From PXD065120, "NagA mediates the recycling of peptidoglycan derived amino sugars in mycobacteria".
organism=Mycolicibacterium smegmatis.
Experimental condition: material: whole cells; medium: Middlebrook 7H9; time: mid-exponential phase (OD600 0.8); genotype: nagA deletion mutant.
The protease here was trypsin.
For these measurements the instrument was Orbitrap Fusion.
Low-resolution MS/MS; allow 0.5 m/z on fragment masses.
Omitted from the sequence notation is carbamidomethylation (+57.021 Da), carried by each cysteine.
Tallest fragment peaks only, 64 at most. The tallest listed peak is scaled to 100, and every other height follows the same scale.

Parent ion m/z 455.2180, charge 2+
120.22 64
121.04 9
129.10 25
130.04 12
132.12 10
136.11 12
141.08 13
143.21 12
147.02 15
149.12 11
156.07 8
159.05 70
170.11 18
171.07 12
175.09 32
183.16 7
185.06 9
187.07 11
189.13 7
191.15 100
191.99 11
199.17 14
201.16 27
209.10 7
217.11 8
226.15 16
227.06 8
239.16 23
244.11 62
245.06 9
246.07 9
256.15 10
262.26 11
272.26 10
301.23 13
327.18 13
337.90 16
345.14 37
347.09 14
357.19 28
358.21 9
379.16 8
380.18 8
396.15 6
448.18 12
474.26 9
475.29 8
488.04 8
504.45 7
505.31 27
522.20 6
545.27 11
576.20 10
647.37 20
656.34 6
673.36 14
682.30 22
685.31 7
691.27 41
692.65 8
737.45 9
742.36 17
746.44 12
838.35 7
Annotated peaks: 120.22 [imm(F)], 129.10 [y1-H2O], 147.02 [y1], 159.05 [imm(W)], 191.15 [a2], 226.15 [y2-H2O], 244.11 [y2], 327.18 [y3-H2O], 345.14 [y3], 505.31 [y4], 691.27 [y5], 838.35 [y6]
Best hit: AFWCTPK (confident, 99%)
Molecular formula: C43H60N10O10S
Monoisotopic mass: 908.4215 Da
Precursor error: -0.0 ppm
Bonds covered: 6 of 6
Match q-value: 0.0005
Protein's organism: Mycolicibacterium smegmatis